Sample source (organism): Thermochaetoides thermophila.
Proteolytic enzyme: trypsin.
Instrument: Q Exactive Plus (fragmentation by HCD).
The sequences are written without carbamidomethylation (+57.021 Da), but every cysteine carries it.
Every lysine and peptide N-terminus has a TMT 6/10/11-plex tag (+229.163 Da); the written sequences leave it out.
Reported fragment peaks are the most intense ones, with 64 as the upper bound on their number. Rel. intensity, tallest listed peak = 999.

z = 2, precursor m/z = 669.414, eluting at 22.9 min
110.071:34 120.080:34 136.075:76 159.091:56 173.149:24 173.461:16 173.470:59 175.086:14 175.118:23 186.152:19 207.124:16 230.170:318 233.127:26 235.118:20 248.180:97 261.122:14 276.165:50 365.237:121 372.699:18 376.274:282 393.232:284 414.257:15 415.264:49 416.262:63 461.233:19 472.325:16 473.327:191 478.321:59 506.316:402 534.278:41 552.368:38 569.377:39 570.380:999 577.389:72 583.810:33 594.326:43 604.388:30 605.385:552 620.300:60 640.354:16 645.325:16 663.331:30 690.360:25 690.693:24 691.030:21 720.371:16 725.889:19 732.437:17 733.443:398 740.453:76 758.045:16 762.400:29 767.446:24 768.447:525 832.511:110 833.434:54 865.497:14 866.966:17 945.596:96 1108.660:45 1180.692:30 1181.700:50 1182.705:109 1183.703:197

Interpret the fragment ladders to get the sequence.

The neutral mass is 1336.813 Da for the 2+ precursor at m/z 669.414.

Take water plus a proton (19.018) as the start and read the y series from the C-terminus:
y1 376.274: +357.256 = K(+229.16)
y2 473.327: +97.053 = P
y3 570.380: +97.053 = P
y4 733.443: +163.063 = Y
y5 832.511: +99.068 = V
y6 945.596: +113.085 = L/I
Last y -> MH+ (whole peptide): 392.22 = Y with the terminal +229.16

b-ion ladder, read starting at the N-terminus, from a single proton (1.007):
b1 393.232: +392.225 = Y with the terminal +229.16
b2 506.316: +113.084 = L/I
b3 605.385: +99.069 = V
b4 768.447: +163.062 = Y
b5 865.497: +97.050 = P
What is left from the last b ion to MH+ less water: 454.31 = perhaps K(+229.16) + P (order unknown)

YLVYPPK matches; calculated mass 1336.816 Da. Caveat: nothing in these steps tells L from I.

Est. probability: 99%
Ions assigned: {"imm Y": 136.075, "tag ion": 230.170, "int(YP-CO)": 233.127, "int(YP)": 261.122, "a1": 365.237, "y1": 376.274, "b1": 393.232, "y2": 473.327, "a2": 478.321, "b2": 506.316, "y3-H2O": 552.368, "y3": 570.380, "a3": 577.389, "b3": 605.385, "y4": 733.443, "a4": 740.453, "b4": 768.447, "y5": 832.511, "b5": 865.497, "y6": 945.596}